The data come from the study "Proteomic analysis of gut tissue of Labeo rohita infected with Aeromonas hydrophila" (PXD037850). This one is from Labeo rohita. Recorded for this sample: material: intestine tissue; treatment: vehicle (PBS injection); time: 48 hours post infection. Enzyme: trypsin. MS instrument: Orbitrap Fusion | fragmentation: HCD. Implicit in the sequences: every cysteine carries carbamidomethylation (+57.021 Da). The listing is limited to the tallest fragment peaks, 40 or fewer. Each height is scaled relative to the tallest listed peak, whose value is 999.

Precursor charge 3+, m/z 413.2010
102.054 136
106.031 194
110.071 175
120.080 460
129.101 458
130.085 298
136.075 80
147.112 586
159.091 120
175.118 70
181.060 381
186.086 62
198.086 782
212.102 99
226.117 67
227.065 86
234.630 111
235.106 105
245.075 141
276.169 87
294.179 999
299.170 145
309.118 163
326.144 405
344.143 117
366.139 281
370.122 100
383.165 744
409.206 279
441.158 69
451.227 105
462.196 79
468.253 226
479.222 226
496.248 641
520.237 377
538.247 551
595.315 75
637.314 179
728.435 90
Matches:
- NMQNLVEDFK (99%)
PTMs: none
Calculated mass: 1236.5809 Da
Backbone bonds with an ion: 5 of 9
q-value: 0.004
What each peak is:
147.112 y1
294.179 y2
409.206 y3
538.247 y4
637.314 y5
129.101 y1-H2O
130.085 y1-NH3
276.169 y2-H2O
520.237 y4-H2O
344.143 VED internal
102.054 imm(E)
120.080 imm(F)